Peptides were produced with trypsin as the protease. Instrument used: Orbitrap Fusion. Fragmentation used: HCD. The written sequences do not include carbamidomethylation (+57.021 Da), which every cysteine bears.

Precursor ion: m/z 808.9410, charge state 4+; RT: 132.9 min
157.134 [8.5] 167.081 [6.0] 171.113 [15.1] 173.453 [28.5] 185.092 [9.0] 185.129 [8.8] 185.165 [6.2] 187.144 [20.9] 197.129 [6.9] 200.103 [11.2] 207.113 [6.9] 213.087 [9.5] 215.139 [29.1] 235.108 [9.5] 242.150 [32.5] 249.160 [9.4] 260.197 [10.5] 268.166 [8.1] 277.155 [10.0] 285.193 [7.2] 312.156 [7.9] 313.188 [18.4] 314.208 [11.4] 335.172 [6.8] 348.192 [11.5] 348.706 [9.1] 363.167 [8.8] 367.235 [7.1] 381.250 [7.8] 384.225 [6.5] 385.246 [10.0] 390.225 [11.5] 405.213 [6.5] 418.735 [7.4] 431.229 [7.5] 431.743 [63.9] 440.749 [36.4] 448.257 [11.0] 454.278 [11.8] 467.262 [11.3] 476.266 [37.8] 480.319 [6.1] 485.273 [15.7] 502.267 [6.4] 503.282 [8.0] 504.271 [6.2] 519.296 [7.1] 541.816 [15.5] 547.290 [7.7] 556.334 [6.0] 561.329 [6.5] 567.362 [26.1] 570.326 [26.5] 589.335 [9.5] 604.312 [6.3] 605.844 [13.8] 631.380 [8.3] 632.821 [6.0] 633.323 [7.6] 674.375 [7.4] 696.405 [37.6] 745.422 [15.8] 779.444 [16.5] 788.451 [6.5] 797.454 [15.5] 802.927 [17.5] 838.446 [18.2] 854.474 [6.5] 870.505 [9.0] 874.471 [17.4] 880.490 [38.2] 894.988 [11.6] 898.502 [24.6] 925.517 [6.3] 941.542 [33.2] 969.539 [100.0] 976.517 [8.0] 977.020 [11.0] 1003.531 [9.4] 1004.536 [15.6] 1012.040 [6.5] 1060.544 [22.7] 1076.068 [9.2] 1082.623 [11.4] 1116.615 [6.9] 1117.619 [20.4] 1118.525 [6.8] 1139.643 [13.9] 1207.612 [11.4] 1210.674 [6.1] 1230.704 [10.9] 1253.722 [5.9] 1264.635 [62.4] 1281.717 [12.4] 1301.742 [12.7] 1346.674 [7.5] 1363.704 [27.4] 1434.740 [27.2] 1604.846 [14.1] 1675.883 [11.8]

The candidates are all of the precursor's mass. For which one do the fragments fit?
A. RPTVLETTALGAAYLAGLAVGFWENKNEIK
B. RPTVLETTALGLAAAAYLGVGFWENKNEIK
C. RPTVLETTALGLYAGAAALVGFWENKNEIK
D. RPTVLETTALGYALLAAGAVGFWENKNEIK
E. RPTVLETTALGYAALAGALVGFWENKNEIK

Answer: A
Per candidate, the matched b and y ions number 36 for A, 24 for B, 24 for C, 25 for D and 30 for E.

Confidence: 99%
Peak identities: int(AL-CO) at 157.134, int(LG) at 171.113, int(AL) at 185.129, int(GAA) at 200.103, int(AY-CO) at 207.113, int(AY) at 235.108, int(ALG) at 242.150, int(YL-CO) at 249.160, y2 at 260.197, int(YL) at 277.155, int(ALGA) at 313.188, int(AYL) at 348.192, b6^2 at 348.706, int(GAAY) at 363.167, b7-H2O^2 at 390.225, int(YLAG) at 405.213, b8-H2O^2 at 440.749, b4 at 454.278, b9-H2O^2 at 476.266, b9^2 at 485.273, y4 at 503.282, b10^2 at 541.816, b5 at 567.362, b11^2 at 570.326, y9^2 at 604.312, b12^2 at 605.844, y5 at 631.380, y10^2 at 632.821, y10^2 13C at 633.323, b6 at 696.405, y6 at 745.422, b15^2 at 779.444, b7 at 797.454, y14^2 at 802.927, y15^2 at 838.446, a8 at 870.505, y7 at 874.471, b8-H2O at 880.490, y16^2 at 894.988, b8 at 898.502, a9 at 941.542, b9 at 969.539, y17^2 at 976.517, y17^2 13C at 977.020, y18-NH3^2 at 1003.531, y18^2 at 1012.040, y8 at 1060.544, y20^2 at 1076.068, b10 at 1082.623, b11 at 1139.643, y9 at 1207.612, b12 at 1210.674, a13 at 1253.722, y10 at 1264.635, b13 at 1281.717, y11-NH3 at 1346.674, y11 at 1363.704, y12 at 1434.740, y14 at 1604.846, y15 at 1675.883
Probable second peptide in the scan: TLVALLESLGLEVEK [z=2] - b2 at 215.139, b3 at 314.208, b4 at 385.246, y4 at 504.271, y6 at 674.375, y10 at 1116.615